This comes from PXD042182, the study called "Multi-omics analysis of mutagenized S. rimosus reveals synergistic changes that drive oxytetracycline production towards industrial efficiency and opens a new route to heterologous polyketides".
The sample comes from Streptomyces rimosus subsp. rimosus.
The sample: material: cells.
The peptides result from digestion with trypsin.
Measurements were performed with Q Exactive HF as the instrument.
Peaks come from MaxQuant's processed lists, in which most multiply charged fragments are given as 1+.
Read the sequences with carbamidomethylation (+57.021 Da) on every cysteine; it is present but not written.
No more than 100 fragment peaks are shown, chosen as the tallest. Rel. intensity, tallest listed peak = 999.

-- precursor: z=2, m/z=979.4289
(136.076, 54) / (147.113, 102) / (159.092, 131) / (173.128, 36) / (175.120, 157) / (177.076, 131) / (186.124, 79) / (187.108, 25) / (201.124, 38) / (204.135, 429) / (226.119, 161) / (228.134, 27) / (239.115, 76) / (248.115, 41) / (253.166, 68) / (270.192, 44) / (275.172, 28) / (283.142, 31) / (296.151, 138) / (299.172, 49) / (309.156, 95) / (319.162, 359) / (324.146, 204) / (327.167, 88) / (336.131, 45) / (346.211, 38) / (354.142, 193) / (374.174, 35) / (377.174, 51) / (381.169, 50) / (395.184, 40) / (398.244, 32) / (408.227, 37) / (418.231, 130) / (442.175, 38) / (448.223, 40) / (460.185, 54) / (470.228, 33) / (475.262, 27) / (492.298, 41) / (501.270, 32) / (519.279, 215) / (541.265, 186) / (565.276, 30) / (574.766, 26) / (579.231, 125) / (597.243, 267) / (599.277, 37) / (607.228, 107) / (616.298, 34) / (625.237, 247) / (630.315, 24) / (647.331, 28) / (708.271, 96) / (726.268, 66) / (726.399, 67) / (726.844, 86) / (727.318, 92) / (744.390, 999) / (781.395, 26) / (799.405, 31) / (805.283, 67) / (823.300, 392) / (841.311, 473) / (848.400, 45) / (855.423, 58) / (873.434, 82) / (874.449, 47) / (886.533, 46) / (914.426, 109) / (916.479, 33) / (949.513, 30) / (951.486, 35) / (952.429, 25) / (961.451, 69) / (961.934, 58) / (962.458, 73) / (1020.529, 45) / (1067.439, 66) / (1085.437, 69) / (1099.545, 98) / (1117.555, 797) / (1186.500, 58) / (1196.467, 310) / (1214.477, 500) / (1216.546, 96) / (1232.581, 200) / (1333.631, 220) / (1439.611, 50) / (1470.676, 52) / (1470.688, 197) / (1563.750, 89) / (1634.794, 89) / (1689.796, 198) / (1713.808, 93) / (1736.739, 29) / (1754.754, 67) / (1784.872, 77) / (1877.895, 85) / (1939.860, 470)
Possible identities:
1. EDGWHTDPFEPQTVDGK - 99%
Modifications: none | Elemental formula: C86H120N22O31 | Explained intensity: 69% | Protein match: Succinyl-diaminopimelate desuccinylase (dapE2, A0ABY3YYW8) | Residues: 101-117 | Species: Streptomyces rimosus | Precursor neutral mass: 1956.843 Da
Fragment assignments: {"147.113": "y1", "159.092": "Imm-W", "173.128": "internal TV-28", "186.124": "y2-18", "187.108": "y2-17", "201.124": "internal TV", "204.135": "y2", "226.119": "internal PQ", "239.115": "internal HT", "296.151": "internal WH-28", "309.156": "internal PQT-18", "319.162": "y3", "324.146": "internal WH", "327.167": "internal PQT", "336.131": "internal HTD-18", "354.142": "internal HTD", "374.174": "internal PFE", "381.169": "internal GWH", "418.231": "y4", "501.270": "y5-18", "519.279": "y5", "541.265": "internal PQTVD", "597.243": "a5", "607.228": "b5-18", "625.237": "b5", "630.315": "y6-17", "647.331": "y6", "708.271": "b6-18", "726.844": "y13-18^2+", "744.390": "y7", "823.300": "b7-18", "841.311": "b7", "848.400": "y15-18^2+", "855.423": "y8-18", "873.434": "y8", "1085.437": "b9", "1099.545": "y10-18", "1117.555": "y10", "1196.467": "b10-18", "1214.477": "b10", "1232.581": "y11", "1333.631": "y12", "1470.688": "y13", "1736.739": "b15-18"}